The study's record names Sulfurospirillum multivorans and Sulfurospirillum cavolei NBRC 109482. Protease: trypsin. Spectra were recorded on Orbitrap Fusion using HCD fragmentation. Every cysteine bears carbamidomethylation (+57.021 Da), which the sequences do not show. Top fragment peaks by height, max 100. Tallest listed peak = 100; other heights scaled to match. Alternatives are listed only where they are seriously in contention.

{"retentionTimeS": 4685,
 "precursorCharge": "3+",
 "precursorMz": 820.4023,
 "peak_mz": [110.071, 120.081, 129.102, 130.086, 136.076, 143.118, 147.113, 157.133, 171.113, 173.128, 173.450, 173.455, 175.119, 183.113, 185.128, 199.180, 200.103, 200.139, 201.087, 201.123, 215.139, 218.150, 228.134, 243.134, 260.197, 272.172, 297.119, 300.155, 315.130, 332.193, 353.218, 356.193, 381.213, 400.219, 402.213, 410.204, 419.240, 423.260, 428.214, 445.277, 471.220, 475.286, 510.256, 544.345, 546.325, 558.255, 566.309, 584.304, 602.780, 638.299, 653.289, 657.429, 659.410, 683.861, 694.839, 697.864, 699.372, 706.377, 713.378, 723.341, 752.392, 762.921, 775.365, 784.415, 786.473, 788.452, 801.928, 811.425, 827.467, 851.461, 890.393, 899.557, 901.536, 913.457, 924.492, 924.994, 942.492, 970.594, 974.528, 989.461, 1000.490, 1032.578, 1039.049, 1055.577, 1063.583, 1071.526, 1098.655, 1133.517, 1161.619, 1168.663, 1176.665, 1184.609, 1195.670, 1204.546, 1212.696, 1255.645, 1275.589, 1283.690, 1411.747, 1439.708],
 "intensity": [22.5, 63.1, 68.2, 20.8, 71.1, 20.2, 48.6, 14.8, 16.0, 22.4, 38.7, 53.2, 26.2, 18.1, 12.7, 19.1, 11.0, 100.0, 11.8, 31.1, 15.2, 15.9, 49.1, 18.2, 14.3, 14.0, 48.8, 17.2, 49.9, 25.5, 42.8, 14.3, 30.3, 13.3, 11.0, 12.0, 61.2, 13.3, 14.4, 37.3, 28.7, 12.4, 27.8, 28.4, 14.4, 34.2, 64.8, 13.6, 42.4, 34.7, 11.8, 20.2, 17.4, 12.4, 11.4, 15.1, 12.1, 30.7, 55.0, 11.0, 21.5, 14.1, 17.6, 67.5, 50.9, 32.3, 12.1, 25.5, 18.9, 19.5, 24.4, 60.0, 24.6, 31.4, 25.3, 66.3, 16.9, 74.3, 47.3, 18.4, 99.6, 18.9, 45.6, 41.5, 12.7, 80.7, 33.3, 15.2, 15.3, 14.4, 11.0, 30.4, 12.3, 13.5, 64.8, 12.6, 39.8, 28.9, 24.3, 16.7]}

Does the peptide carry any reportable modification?
Yes. Modification(s): oxidation on M5.

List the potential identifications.
* KAEEM[Oxidation]GIDVSGAALASEAFFPFR (prob. 0.99)

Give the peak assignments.
120.081: imm. F | 175.119: y1 | 183.113: b2-NH3 | 200.103: int GAA | 200.139: b2 | 402.213: y3-NH3 | 419.240: y3 | 558.255: b11-H2O++ | 566.309: y4 | 602.780: b12++ | 638.299: b13++ | 694.839: b14++ | 713.378: y5 | 775.365: b7 | 784.415: y6 | 890.393: b8 | 913.457: y7 | 989.461: b9 | 1000.490: y8 | 1071.526: y9 | 1133.517: b11 | 1184.609: y10 | 1204.546: b12 | 1255.645: y11 | 1275.589: b13
Probably co-isolated: ISYDEMLELASLGAK/2 at m/z 820.42, with 147.113: y1 | 201.123: b2 | 218.150: y2 | 475.286: y5 | 546.325: y6 | 659.410: y7 | 788.452: y8 | 901.536: y9 | 1032.578: y10 | 1161.619: y11 | 1439.708: y13